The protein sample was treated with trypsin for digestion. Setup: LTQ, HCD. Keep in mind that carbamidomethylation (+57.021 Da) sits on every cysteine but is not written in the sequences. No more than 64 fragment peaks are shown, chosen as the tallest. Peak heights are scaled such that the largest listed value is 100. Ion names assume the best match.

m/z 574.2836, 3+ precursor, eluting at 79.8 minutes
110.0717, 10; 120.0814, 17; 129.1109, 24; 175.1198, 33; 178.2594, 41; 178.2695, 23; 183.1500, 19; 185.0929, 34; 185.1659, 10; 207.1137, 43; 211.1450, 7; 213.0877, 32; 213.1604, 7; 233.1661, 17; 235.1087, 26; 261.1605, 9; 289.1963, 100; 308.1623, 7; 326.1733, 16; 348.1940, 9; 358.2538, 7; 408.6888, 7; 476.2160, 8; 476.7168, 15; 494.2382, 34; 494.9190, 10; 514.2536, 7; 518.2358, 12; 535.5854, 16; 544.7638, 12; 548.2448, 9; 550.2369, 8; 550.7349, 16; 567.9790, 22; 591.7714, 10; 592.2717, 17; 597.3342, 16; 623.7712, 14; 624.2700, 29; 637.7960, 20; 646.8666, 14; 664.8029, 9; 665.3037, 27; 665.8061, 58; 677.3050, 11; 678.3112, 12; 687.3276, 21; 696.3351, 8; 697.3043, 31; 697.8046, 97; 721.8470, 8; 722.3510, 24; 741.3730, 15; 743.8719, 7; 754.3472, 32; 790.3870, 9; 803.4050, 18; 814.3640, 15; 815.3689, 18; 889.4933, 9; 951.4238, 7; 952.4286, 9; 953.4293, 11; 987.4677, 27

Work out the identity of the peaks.
Imm-H (110.0717) | Imm-F (120.0814) | y1 (175.1198) | a2 (207.1137) | b2 (235.1087) | b3 (348.1940) | y6-NH3++ (408.6888) | y8++ (494.2382) | y9++ (544.7638) | y11++ (637.7960) | y12++ (687.3276) | y5 (696.3351) | y13++ (743.8719) | y8 (987.4677)

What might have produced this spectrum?
SFIVADTPGHEQYTR, firm
Probable second peptide in the scan: DPIFFM(ox)HHCNIDR (3+, m/z 573.26): b2 (213.0877) | b3 (326.1733) | y5 (677.3050) | y6 (814.3640) | y7 (951.4238)